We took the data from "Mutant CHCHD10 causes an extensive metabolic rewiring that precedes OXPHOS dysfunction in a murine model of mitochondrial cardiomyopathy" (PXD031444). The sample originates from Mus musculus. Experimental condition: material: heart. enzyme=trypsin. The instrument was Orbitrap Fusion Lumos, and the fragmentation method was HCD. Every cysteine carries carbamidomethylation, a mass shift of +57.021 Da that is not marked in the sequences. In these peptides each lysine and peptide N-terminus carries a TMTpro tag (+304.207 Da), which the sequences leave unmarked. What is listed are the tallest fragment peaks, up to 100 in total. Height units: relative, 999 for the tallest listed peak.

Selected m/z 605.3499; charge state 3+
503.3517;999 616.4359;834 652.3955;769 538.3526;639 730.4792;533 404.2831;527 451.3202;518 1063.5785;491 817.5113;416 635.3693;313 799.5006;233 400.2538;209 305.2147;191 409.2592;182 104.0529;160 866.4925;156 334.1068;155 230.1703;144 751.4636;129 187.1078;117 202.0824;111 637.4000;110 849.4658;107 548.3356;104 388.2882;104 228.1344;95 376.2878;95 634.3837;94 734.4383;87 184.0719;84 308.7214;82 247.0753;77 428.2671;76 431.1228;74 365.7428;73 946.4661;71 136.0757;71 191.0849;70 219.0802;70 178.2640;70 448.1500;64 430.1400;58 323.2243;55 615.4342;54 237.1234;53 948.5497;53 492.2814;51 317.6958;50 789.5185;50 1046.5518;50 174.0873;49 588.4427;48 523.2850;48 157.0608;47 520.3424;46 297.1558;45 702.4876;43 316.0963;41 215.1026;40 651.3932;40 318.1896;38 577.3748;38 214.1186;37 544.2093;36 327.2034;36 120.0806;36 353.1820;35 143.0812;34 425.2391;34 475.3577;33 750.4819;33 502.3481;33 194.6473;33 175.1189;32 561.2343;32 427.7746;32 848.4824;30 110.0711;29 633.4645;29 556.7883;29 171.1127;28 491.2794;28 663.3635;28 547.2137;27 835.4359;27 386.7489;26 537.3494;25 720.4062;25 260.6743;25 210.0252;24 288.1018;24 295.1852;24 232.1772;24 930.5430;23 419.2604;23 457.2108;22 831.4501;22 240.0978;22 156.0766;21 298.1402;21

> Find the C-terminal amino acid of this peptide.
Lysine, i.e. K.

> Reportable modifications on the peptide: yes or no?
The answer is no.

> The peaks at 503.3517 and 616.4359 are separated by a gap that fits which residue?
Gap: 113.0842 | Match: leucine or isoleucine (L/I) | Residue mass: 113.0841

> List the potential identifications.
VVLNSMDVNSK
Confidence: very high

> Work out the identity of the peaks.
immonium M (104.0529); internal-NS-CO (174.0873); internal-NS-H2O (184.0719); internal-DV-CO (187.1078); internal-SM-CO (191.0849); internal-NS (202.0824); internal-VN (214.1186); internal-DV (215.1026); internal-SM (219.0802); internal-LN (228.1344); internal-MD (247.0753); y2-H2O++ (260.6743); whole tag (305.2147); internal-SMD-H2O (316.0963); y3-H2O++ (317.6958); y3-NH3++ (318.1896); internal-VLN (327.2034); internal-SMD (334.1068); a1 (376.2878); b1 (404.2831); y5-NH3++ (425.2391); internal-NSMD (448.1500); y1 (451.3202); a2 (475.3577); b2 (503.3517); y2-H2O (520.3424); y2 (538.3526); a3 (588.4427); b3 (616.4359); y3-H2O (634.3837); y3-NH3 (635.3693); y3 (652.3955); a4 (702.4876); b4 (730.4792); y4-NH3 (734.4383); y4 (751.4636); a5 (789.5185); b5-H2O (799.5006); b5 (817.5113); y5-H2O (848.4824); y5-NH3 (849.4658); y5 (866.4925); b6-H2O (930.5430); b6 (948.5497); b7-NH3 (1046.5518); b7 (1063.5785)